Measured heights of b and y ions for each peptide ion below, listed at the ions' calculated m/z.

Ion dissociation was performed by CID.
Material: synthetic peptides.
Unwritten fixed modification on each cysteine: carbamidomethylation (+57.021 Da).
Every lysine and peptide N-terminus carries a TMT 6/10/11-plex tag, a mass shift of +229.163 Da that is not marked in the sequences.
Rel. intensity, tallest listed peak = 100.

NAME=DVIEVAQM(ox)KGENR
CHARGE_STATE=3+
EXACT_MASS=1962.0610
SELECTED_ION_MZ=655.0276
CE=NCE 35
m/z,height,Annotation
289.1619,38,y2
345.1971,16,b1
416.7455,14,y5++
444.2656,11,b2
475.2259,9,y4
490.2632,3,y6++
554.2925,3,y7++
557.3496,20,b3
589.8111,5,y8++
639.3453,52,y9++
686.3922,47,b4
703.8666,6,y10++
744.9285,19,b9++
760.4086,11,y11++
773.4392,12,b10++
785.4606,17,b5
809.9429,27,y12++
832.4838,5,y5
837.9604,100,b11++
856.4977,9,b6
894.9819,38,b12++
984.5563,3,b7
//

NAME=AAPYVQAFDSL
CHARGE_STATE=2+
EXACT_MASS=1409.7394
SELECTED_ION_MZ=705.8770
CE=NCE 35
m/z,height,Annotation
219.1339,6,y2
301.2073,6,b1
334.1609,19,y3
372.2444,31,b2
481.2293,25,y4
552.2664,44,y5
632.3605,50,b4
680.3250,56,y6
731.4290,100,b5
779.3934,12,y7
859.4875,100,b6
930.5247,87,b7
1039.5095,31,y9
1077.5930,44,b8
1192.6200,25,b9
//

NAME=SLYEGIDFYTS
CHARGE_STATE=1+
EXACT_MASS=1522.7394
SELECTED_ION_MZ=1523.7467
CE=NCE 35
m/z,height,Annotation
430.2863,2,b2
593.3496,11,b3
722.3922,27,b4
779.4137,22,b5
892.4977,24,b6
1007.5247,100,b7
1154.5931,51,b8
1317.6565,57,b9
1418.7041,25,b10
//